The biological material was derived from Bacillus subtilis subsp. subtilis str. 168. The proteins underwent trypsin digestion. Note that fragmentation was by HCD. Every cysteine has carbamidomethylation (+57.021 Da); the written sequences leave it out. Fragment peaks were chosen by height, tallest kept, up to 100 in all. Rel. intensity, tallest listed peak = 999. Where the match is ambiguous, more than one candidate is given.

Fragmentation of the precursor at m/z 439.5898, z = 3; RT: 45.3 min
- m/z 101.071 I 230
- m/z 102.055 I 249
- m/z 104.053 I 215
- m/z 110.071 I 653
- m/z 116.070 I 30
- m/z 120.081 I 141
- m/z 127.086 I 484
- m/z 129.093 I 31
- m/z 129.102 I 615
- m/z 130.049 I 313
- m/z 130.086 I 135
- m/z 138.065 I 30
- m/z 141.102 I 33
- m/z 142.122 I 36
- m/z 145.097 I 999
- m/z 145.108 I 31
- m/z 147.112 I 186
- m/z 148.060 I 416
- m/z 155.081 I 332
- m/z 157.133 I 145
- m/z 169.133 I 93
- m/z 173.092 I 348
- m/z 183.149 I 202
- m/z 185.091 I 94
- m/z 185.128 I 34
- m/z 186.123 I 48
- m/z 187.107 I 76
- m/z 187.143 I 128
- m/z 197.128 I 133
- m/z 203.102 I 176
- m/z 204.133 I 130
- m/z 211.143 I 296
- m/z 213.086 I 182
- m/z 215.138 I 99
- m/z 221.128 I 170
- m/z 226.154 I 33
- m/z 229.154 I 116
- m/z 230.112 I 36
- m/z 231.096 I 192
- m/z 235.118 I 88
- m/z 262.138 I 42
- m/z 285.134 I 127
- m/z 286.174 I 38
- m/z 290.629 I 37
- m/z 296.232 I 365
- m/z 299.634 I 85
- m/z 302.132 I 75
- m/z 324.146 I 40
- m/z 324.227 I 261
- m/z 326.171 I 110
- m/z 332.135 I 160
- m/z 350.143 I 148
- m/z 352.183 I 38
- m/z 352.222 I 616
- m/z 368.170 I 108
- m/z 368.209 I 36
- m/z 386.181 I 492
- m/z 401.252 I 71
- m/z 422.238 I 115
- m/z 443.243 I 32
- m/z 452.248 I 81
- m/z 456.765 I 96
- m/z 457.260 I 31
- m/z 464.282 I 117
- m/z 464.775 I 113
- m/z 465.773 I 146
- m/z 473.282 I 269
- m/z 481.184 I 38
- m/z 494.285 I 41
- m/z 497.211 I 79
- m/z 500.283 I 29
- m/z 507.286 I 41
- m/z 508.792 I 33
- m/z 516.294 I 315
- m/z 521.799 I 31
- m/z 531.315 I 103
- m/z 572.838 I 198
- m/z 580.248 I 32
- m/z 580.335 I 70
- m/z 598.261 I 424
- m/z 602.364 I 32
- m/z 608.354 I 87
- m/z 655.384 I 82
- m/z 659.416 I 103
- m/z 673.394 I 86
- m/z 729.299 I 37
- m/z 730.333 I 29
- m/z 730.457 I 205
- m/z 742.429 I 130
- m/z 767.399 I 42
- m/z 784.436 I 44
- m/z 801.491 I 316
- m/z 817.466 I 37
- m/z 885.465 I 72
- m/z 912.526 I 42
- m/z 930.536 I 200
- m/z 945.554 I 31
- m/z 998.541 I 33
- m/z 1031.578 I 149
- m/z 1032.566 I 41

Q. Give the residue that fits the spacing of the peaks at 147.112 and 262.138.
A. That is a gap of 115.026, so it matches aspartate (D) (residue mass 115.027).

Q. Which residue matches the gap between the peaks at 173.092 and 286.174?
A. Here the gap is 113.082, a match for leucine or isoleucine (L/I) with its residue mass of 113.084.

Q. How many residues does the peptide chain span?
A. 12 residues long.

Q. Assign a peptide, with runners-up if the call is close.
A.
1) TALTEAAKRIDK, probability 99%

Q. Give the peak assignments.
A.
a2+	145.097
y1-H2O+	129.102
b2+	173.092
b2-H2O+	155.081
y7+	801.491
y9++	516.294
immonium E	102.055
y6+	730.457
y8+	930.536
y10++	572.838
y1+	147.112
y9+	1031.578
y8++	465.773
y1-NH3+	130.086
y5+	659.416
y4+	531.315
y8-H2O++	456.765
y11++	608.354
internal-TEA	302.132
y7++	401.252
y2+	262.138
y8-H2O+	912.526
y9-H2O++	507.286
b3+	286.174
y8-NH3++	457.260

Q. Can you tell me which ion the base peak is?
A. That's a2+ at m/z 145.097, in other words the first 2 residues (TA), charge 1+, minus CO.